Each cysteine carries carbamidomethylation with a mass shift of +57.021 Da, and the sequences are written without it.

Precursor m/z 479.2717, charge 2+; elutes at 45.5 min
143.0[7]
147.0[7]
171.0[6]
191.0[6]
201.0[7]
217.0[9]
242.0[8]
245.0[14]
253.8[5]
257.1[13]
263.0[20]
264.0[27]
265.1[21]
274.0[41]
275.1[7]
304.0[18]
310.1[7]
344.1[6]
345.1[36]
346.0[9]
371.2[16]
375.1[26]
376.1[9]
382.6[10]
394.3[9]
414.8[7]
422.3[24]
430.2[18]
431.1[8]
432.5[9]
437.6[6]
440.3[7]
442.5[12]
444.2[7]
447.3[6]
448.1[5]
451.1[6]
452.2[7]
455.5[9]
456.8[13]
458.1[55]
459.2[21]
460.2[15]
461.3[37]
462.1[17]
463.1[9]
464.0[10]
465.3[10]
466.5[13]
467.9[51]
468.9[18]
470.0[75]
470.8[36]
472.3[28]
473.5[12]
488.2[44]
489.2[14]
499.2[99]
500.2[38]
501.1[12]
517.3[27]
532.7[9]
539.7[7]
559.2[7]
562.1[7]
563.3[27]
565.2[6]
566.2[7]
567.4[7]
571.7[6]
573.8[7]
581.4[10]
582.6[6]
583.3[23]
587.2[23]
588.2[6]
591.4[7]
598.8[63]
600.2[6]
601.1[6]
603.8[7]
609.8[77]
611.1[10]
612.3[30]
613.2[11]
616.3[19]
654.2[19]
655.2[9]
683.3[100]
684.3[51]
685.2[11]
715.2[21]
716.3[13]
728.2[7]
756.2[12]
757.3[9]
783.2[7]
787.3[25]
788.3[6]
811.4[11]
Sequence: GLAEVIAER
Est. probability: 99%
Modifications: none
Chemical formula: C41H72N12O14
Theoretical neutral mass: 956.5291 Da
Matched intensity: 19%
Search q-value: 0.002
Precursor neutral mass: 956.529 Da
Termini: one end was not made by the enzyme
Order taken from the database: G1-L2, E8-R9
Fragment annotation: 304.0 = y2 | 375.1 = y3 | 488.2 = y4 | 587.2 = y5 | 716.3 = y6 | 787.3 = y7 | 394.3 = y7^2+ | 171.0 = b2 | 242.0 = b3 | 371.2 = b4 | 583.3 = b6 | 452.2 = b5-18 | 565.2 = b6-18 | 143.0 = a2 | 470.0 = precursor-18^2+ | 376.1 = y3 isotope | 489.2 = y4 isotope | 588.2 = y5 isotope | 788.3 = y7 isotope

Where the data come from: Enzyme: trypsin. Ions fragmented via CID. Fragments were measured at unit resolution, so match them within 0.5 m/z.